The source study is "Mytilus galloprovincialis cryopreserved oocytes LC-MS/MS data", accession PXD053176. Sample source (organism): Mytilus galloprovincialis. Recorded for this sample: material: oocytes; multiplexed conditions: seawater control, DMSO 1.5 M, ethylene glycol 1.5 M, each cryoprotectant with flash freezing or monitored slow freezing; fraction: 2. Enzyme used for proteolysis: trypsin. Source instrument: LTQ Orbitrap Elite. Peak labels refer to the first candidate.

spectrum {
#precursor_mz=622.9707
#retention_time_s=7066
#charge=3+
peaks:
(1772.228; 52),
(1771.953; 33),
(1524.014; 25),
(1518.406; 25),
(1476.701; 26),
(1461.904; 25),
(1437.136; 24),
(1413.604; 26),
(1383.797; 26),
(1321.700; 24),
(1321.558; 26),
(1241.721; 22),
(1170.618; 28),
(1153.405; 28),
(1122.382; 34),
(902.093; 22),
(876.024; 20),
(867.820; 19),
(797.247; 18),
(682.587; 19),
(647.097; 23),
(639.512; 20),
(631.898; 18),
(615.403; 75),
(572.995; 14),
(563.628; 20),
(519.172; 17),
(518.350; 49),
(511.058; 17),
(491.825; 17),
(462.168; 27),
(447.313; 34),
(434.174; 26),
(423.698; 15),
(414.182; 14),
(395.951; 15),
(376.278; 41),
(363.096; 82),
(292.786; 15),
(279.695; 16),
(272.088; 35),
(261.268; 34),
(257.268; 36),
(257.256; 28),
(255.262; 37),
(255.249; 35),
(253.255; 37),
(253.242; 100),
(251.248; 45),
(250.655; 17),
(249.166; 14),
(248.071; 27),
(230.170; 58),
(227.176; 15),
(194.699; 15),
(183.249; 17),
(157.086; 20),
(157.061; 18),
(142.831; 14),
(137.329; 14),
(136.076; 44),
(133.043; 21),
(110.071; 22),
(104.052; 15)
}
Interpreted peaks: imm M at 104.052, imm C(cam) at 133.043, cleaved tag at 230.170, b2 at 248.071, b3 at 363.096, y1 at 376.278, a4 at 434.174, y2 at 447.313, b4 at 462.168, y3 at 518.350, y4 at 615.403
Sequence: SC(+57.02)DVILAMDC(+57.02)SPAAK(+229.16)
Estimated confidence: secure
Monoisotopic mass: 1865.8888 Da
Precursor mass error: +0.8 ppm
Bond coverage: 7 of 14
Source protein: Vitellogenin (MGAL_10B083961, A0A8B6F3S5)
Precursor neutral mass: 1865.890 Da